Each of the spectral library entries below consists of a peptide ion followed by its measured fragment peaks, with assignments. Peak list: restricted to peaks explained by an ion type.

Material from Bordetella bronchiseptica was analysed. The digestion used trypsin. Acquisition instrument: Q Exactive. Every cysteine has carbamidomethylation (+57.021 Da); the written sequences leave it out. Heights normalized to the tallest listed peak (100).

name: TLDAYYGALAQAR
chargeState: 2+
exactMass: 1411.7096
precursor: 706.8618
productMz: [1198.595,1083.558,1012.522,849.459,686.391,629.376,445.250,330.166,246.155,229.119,215.139,201.123,197.128,187.144,175.119,158.092,136.076,129.066,101.071]
ab: [25,15,21,56,53,9,12,45,9,9,37,10,10,100,36,14,69,14,21]
ann: ["y11","y10","y9","y8","y7","y6","y4","b3","y2","internal-LD","b2","internal-LD-CO","b2-H2O","a2","y1","y1-NH3","imm(Y)","internal-GA","imm(Q)"]
Confidence: almost certain

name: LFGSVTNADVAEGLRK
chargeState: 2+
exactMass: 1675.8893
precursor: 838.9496
productMz: [1416.749,1272.685,1173.620,1156.592,1072.571,1055.540,958.534,887.495,772.468,708.873,673.398,602.360,587.313,473.318,405.213,387.200,318.181,292.128,274.118,261.160,233.164,216.097,201.123,147.112,129.102,120.081]
ab: [42,21,97,12,49,9,35,34,40,12,24,11,9,34,14,25,23,11,15,47,83,8,9,12,24,100]
ann: ["y14","y12","y11","y11-NH3","y10","y10-NH3","y9","y8","y7","y14++","y6","y5","y11++","y4","b4","b4-H2O","b3","internal-FGS","internal-FGS-H2O","b2","a2","internal-TN","internal-VT","y1","y1-H2O","imm(F)"]
Confidence: almost certain

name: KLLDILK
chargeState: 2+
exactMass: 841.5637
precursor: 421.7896
productMz: [714.477,601.394,583.379,488.307,470.299,455.286,453.269,373.282,342.202,260.197,229.118,227.176,225.159,224.177,201.124,199.180,147.113,130.087,129.103,101.108]
ab: [24,25,10,7,8,14,19,12,51,26,7,10,11,8,8,14,47,40,100,8]
ann: ["y6","y5","b5","y4","b4","internal-LLDI","b4-NH3","y3","internal-LLD","y2","internal-LD","internal-LL","b2-NH3","b2-H2O","internal-LD-CO","internal-LL-CO","y1","y1-NH3","y1-H2O","a1"]
Confidence: almost certain

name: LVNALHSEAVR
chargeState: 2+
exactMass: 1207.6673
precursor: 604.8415
productMz: [996.523,882.478,811.441,698.359,561.300,498.764,409.217,398.240,349.682,345.226,327.203,299.171,285.156,214.118,213.159,201.087,186.088,185.165,175.119,173.092,158.093,110.072,102.056]
ab: [41,18,29,70,36,11,12,16,10,12,28,11,10,8,30,12,15,65,58,16,26,100,16]
ann: ["y9","y8","y7","y6","y5","y9++","internal-ALHS","b4","y6++","y3","b3","internal-NAL","internal-VNA","internal-VN","b2","internal-EA","internal-NA","a2","y1","internal-EA-CO","y1-NH3","imm(H)","imm(E)"]
Confidence: almost certain